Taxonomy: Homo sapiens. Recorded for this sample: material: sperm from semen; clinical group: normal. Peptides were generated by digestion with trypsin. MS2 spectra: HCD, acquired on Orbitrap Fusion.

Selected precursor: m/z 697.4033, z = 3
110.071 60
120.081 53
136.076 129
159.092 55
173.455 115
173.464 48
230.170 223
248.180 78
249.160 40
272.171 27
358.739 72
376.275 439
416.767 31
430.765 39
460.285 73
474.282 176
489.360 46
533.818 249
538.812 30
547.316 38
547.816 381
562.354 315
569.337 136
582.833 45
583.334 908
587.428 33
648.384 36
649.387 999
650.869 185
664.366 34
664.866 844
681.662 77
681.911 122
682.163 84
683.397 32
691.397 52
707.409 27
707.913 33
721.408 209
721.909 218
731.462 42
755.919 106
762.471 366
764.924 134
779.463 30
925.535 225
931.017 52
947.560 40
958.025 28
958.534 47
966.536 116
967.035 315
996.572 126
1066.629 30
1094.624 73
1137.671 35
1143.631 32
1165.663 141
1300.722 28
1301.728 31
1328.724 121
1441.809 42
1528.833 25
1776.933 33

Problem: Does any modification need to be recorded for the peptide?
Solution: Yes, this peptide has a TMT 6/10/11-plex tag on the N-terminus, a TMT 6/10/11-plex tag on K1 and a TMT 6/10/11-plex tag on K12.

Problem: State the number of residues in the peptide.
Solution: It has 12 residues.

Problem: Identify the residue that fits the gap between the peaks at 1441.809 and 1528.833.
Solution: Observed difference: 87.024. Matching residue: serine (S). Residue mass: 87.032.

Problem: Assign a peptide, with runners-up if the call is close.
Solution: (tmt)-K(tmt)EGSSFAYISWK(tmt) 0.99

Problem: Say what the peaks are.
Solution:
* 120.081 = immonium F
* 136.076 = immonium Y
* 159.092 = immonium W
* 230.170 = intact tag
* 358.739 = b2++
* 376.275 = y1
* 430.765 = b4++
* 474.282 = b5++
* 538.812 = b6-H2O++
* 547.816 = b6++
* 562.354 = y2
* 583.334 = b7++
* 587.428 = b1
* 649.387 = y3
* 664.866 = b8++
* 691.397 = precursor-H2O+++
* 721.408 = b9++
* 721.909 = b9++ isotope
* 755.919 = b10-H2O++
* 762.471 = y4
* 764.924 = b10++
* 925.535 = y5
* 947.560 = b5
* 996.572 = y6
* 1066.629 = a6
* 1094.624 = b6
* 1137.671 = a7
* 1143.631 = y7
* 1165.663 = b7
* 1300.722 = a8
* 1301.728 = a8 isotope
* 1328.724 = b8
* 1441.809 = b9
* 1528.833 = b10